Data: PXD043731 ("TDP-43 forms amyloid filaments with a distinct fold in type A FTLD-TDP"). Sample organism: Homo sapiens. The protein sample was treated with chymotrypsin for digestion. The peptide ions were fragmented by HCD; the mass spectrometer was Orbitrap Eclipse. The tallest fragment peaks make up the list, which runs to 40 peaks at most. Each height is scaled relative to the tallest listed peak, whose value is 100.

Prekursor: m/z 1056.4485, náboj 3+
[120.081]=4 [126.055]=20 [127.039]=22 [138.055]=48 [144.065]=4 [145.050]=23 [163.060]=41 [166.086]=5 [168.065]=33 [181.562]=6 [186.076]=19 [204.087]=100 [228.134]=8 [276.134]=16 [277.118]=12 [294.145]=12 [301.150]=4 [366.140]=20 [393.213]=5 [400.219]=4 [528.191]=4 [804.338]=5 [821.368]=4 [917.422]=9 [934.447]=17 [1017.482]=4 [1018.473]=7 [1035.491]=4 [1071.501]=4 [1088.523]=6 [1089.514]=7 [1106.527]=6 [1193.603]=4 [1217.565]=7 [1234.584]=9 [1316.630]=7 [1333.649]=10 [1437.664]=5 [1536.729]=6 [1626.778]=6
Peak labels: nothing assigned
Putative peptide: unidentified